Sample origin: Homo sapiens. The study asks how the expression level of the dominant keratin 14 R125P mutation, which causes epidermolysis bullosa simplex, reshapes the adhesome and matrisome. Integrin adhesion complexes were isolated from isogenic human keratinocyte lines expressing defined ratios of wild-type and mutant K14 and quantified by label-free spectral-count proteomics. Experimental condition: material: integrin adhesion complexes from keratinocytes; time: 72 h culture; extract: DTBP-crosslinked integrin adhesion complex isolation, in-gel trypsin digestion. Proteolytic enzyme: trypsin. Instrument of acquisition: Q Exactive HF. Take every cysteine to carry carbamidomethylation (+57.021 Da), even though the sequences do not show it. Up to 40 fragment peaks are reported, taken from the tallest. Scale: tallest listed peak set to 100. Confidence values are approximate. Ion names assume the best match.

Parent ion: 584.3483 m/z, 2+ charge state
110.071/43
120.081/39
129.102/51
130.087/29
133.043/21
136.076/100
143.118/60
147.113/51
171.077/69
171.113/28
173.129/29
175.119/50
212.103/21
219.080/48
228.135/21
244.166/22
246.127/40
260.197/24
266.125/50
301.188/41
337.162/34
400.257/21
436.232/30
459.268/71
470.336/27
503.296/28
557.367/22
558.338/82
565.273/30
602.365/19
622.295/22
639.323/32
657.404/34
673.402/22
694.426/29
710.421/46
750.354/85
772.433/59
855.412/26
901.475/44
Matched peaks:
* 147.113 = y1+ +K
* 260.197 = y2+ +L
* 470.336 = y4+ +PL
* 557.367 = y5+ +S
* 694.426 = y6+ +H
* 171.113 = b2+ +AV
* 228.135 = b3+ +G
* 129.102 = y1-H2O+
* 130.087 = y1-NH3+
* 143.118 = a2+
* 110.071 = Imm-H
* 120.081 = Imm-F
Proposed peptides: {"AVGFVHSPLLK": "toss-up", "GLGFVHSPLLK": "long shot"}